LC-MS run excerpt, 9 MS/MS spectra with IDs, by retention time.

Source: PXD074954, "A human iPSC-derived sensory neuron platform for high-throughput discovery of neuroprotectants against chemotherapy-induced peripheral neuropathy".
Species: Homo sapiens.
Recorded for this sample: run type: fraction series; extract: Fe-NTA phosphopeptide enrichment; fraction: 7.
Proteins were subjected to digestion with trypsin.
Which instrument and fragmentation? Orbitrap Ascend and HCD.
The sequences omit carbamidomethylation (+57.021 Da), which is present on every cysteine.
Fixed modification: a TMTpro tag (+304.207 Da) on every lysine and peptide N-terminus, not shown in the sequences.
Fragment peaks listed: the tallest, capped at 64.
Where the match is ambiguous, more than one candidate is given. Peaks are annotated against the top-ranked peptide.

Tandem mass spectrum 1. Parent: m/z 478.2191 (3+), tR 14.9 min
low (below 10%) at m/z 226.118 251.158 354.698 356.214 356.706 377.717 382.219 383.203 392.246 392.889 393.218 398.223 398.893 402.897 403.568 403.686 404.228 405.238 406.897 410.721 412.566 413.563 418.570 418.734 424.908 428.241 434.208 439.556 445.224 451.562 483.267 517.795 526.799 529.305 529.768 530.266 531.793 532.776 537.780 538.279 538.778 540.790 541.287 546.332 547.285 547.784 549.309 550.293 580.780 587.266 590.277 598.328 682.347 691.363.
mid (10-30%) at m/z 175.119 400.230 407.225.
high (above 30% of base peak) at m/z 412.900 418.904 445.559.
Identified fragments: {"prec-H3PO4+++": 445.56, "y(3)": 400.23, "y(1)": 175.12, "y(4)-H3PO4": 483.27, "b(1)": 392.25, "b(4)-H3PO4++": 377.72, "y(3)-NH3": 383.20, "b(7)-H3PO4++": 580.78, "b(3)-H3PO4": 598.33, "b(2)": 529.31, "y(6)-H3PO4++": 403.69, "y(3)-H2O": 382.22}
Sequence: SHS[Phospho]RT[Phospho]PQR - confident, 98%
Share of listed intensity explained: 25%; Taxon: Homo sapiens; Observed mass: 1431.635 Da

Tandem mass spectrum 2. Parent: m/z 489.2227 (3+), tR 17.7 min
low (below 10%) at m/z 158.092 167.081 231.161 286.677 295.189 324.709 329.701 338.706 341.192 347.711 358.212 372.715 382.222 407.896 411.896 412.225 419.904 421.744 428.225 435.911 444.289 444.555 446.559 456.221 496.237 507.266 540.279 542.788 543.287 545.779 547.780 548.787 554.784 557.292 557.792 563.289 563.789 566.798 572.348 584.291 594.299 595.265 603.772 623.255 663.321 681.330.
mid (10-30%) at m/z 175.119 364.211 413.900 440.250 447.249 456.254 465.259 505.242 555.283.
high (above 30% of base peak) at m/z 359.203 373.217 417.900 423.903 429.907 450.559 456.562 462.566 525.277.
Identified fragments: {"b(4)-H3PO4++": 373.22, "prec-H3PO4+++": 456.56, "y(5)-H3PO4": 525.28, "y(3)": 359.20, "b(6)-H3PO4++": 505.24, "y(1)": 175.12, "b(1)++": 231.16, "y(1)-NH3": 158.09, "y(3)-H2O": 341.19, "y(5)": 623.26, "b(2)++": 295.19, "b(3)++": 338.71, "b(3)-H2O++": 329.70, "b(5)-H3PO4++": 421.74, "y(4)-H3PO4": 428.23, "b(2)-NH3": 572.35, "b(2)-NH3++": 286.68}
Sequence: RQSS[Phospho]PS[Phospho]PSR - fairly confident, 90%; or RQS[Phospho]SPS[Phospho]PSR - doubtful, 10%
The site of the modification is ambiguous.
Share of listed intensity explained: 41%; Taxon: Homo sapiens; Observed mass: 1464.646 Da

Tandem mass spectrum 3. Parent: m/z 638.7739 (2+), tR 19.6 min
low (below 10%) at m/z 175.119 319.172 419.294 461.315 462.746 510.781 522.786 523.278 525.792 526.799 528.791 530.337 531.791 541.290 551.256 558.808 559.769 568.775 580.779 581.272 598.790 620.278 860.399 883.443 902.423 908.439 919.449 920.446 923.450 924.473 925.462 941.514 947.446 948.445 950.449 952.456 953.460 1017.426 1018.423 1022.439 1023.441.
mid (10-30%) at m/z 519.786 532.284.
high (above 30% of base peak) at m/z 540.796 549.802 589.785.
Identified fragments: {"prec-H3PO4++": 589.79, "y(1)": 175.12, "y(3)": 319.17, "y(5)-H3PO4": 551.26, "b(2)-H3PO4": 530.34, "b(1)": 461.32, "b(4)-H3PO4": 860.40}
Sequence: RS[Phospho]YS[Phospho]GSR - fairly confident, 90%
Share of listed intensity explained: 19%; Taxon: Homo sapiens; Observed mass: 1275.533 Da

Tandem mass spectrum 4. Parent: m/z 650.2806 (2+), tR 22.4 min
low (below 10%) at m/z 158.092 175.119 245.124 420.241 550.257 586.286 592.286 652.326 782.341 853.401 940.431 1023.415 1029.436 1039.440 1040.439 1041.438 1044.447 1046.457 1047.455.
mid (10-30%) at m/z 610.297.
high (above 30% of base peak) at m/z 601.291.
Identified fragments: {"prec-H3PO4++": 601.29, "y(8)-H3PO4": 782.34, "b(1)": 420.24, "y(6)": 550.26, "y(1)": 175.12, "b(3)-H3PO4": 652.33, "b(7)-H3PO4": 940.43, "y(1)-NH3": 158.09, "b(6)-H3PO4": 853.40, "y(2)-NH3": 245.12}
Sequence: DYS[Phospho]SGGSSR - confident, 98%
Share of listed intensity explained: 67%; Taxon: Homo sapiens; Observed mass: 1298.547 Da

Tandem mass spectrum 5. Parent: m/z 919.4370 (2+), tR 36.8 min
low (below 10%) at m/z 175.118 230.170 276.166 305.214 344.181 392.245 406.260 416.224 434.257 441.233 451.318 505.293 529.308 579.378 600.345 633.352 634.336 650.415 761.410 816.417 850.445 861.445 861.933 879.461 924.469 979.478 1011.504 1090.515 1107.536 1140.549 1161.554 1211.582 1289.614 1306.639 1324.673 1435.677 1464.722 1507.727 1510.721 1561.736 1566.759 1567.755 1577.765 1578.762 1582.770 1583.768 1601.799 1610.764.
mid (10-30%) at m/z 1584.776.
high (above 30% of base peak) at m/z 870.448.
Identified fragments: {"prec-H3PO4++": 870.45, "b(1)": 434.26, "y(6)-H3PO4": 600.35, "y(2)": 276.17, "b(9)": 1324.67, "b(8)": 1211.58, "y(4)-H3PO4": 416.22, "y(1)": 175.12, "b(7)": 1140.55, "b(4)": 761.41, "b(3)": 633.35, "b(5)": 924.47, "tag ion": 305.21, "b(2)": 505.29, "y(9)-H3PO4": 979.48, "y(8)-H3PO4": 816.42, "b(11)-H3PO4": 1464.72, "y(5)-H3PO4": 529.31, "y(10)-H3PO4": 1107.54, "b(6)": 1011.50, "a(1)": 406.26}
Sequence: EAQQYSEALAS[Phospho]TR - confident, 98%
Share of listed intensity explained: 61%; Taxon: Homo sapiens; Observed mass: 1836.859 Da

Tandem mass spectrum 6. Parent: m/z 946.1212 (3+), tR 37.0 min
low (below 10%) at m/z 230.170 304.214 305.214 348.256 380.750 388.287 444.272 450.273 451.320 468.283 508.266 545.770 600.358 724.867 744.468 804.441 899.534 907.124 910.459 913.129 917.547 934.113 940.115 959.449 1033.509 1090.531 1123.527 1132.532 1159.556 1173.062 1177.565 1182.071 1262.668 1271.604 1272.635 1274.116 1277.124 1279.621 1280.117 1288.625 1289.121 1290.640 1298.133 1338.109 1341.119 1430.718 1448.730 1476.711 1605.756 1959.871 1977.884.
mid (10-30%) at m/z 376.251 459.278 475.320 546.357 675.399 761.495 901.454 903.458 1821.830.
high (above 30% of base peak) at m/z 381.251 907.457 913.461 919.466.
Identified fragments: {"prec-H3PO4+++": 913.46, "y(4)++": 381.25, "b(6)": 919.47, "y(6)-H3PO4++": 459.28, "b(1)": 376.25, "b(2)": 475.32, "y(4)": 761.50, "b(15)": 1821.83, "b(4)": 675.40, "b(3)": 546.36, "b(6)-H2O": 901.45, "y(1)": 451.32, "b(9)": 1177.57, "prec-H2O+++": 940.12, "b(17)-H3PO4": 1977.88, "b(5)": 804.44, "b(10)": 1290.64, "y(11)-H3PO4": 1448.73, "tag ion": 305.21, "y(6)-H3PO4": 917.55, "b(7)": 1033.51, "b(8)": 1090.53, "b(10)-H2O": 1272.64, "y(15)-H3PO4++": 910.46, "b(12)": 1476.71, "b(9)-H2O": 1159.56, "a(1)": 348.26, "y(19)-H3PO4++": 1132.53, "y(6)++": 508.27, "y(15)++": 959.45, "y(2)++": 304.21, "y(9)-H3PO4": 1262.67, "y(11)-H3PO4++": 724.87, "y(20)-H3PO4++": 1182.07, "y(4)-NH3": 744.47, "b(13)": 1605.76}
Sequence: AVAEEDNGSIGEETDSS[Phospho]PGRK - fairly confident, 90%; or AVAEEDNGSIGEETDS[Phospho]SPGRK - doubtful, 5%
The site of the modification is ambiguous.
Share of listed intensity explained: 72%; Taxon: Homo sapiens; Observed mass: 2835.342 Da

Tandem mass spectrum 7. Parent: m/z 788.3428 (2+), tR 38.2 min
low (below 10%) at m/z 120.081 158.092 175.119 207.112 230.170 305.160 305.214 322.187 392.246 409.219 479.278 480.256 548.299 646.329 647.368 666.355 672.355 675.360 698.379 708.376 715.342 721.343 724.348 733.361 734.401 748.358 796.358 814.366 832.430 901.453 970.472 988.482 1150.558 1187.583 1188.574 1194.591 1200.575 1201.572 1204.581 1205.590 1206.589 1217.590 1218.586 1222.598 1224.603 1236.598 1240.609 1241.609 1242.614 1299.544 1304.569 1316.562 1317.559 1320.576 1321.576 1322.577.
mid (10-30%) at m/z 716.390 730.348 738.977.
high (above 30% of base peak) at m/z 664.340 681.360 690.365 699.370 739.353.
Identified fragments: {"prec-H3PO4++": 739.35, "y(6)": 664.34, "y(1)": 175.12, "b(5)-H3PO4": 814.37, "b(3)-H3PO4": 548.30, "y(8)-H3PO4": 832.43, "y(3)": 409.22, "y(7)-H3PO4": 733.36, "b(1)": 392.25, "b(4)-H3PO4": 647.37, "y(4)": 480.26, "y(6)-H2O": 646.33, "b(2)": 479.28, "y(2)": 322.19, "y(1)-NH3": 158.09, "y(2)-NH3": 305.16, "tag ion": 305.21, "immonium F": 120.08}
Sequence: SSS[Phospho]VS[Phospho]PSASFR - fairly confident, 95%
Share of listed intensity explained: 31%; Taxon: Homo sapiens; Observed mass: 1574.671 Da

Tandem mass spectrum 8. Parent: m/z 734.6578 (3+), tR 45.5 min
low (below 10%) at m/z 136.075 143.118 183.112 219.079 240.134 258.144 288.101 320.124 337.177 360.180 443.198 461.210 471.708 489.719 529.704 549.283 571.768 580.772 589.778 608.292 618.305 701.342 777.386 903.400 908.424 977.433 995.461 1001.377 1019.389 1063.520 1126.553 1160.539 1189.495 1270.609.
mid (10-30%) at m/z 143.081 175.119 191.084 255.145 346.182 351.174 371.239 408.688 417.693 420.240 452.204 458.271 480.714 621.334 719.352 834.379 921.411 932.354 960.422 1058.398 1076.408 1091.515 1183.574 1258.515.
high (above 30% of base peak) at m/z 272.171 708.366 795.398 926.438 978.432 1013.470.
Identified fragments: {"y(9)": 1013.47, "y(7)": 795.40, "y(2)": 272.17, "b(7)-H3PO4": 978.43, "y(8)": 926.44, "y(6)": 708.37, "y(5)": 621.33, "b(7)": 1076.41, "b(7)-H2O": 1058.40, "y(2)-NH3": 255.15, "y(4)": 458.27, "b(5)-H3PO4": 834.38, "y(1)": 175.12, "b(1)": 420.24, "b(6)-H3PO4": 921.41, "y(3)": 371.24, "b(9)-H2O": 1258.52, "b(5)": 932.35, "internal-SM-CO": 191.08, "b(8)-H3PO4": 1091.52, "y(11)": 1183.57, "b(4)-H3PO4": 719.35, "b(2)": 549.28, "y(9)-H2O": 995.46, "y(10)": 1126.55, "b(8)": 1189.50, "immonium Y": 136.08, "b(3)-H3PO4": 618.31, "y(7)-H2O": 777.39, "b(6)-H2O": 1001.38, "internal-SM": 219.08, "internal-SGL-H2O": 240.13, "y(12)": 1270.61, "b(6)": 1019.39, "internal-SGL": 258.14, "y(8)-H2O": 908.42}
Sequence: DES[Phospho]TDSGLSMSSYSVPR - fairly confident, 85%; or DEST[Phospho]DSGLSMSSYSVPR - doubtful, 15%
The site of the modification is ambiguous.
Share of listed intensity explained: 74%; Taxon: Homo sapiens; Observed mass: 2200.952 Da

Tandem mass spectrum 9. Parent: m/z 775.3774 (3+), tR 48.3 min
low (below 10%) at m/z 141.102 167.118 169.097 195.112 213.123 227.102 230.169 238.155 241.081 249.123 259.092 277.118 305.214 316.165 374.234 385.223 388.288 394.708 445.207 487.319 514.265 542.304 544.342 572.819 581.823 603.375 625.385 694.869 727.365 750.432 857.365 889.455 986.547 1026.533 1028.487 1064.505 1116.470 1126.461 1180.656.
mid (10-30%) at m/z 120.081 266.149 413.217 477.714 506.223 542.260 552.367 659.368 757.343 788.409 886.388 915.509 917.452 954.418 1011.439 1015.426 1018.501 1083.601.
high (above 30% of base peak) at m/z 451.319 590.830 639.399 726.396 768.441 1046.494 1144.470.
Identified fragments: {"y(8)++": 590.83, "b(7)-H3PO4": 1046.49, "b(7)": 1144.47, "y(3)": 639.40, "y(1)": 451.32, "y(4)": 768.44, "internal-PPA": 266.15, "y(2)": 552.37, "b(4)-H3PO4": 659.37, "b(6)-H3PO4": 917.45, "y(5)": 915.51, "y(7)": 1083.60, "b(6)": 1015.43, "internal-PPAFE": 542.26, "immonium F": 120.08, "b(4)": 757.34, "b(5)-H3PO4": 788.41, "internal-PPAF": 413.22, "b(5)": 886.39, "internal-PP": 195.11, "internal-PA": 169.10, "b(2)-H3PO4": 487.32, "b(3)-H3PO4": 544.34, "internal-EE": 259.09, "internal-PA-CO": 141.10, "y(7)++": 542.30, "y(8)": 1180.66, "y(8)-H2O++": 581.82, "y(4)-H2O": 750.43, "internal-PAFE": 445.21, "y(6)": 986.55, "internal-FE": 277.12, "b(7)-H2O": 1126.46, "internal-EE-H2O": 241.08, "internal-EP": 227.10, "internal-PP-CO": 167.12, "tag ion": 305.21, "internal-PAF": 316.17, "a(7)": 1116.47, "internal-FE-CO": 249.12}
Sequence: S[Phospho]LGDEEEPPAFESTK - confident, 99%
Share of listed intensity explained: 77%; Taxon: Homo sapiens; Observed mass: 2323.110 Da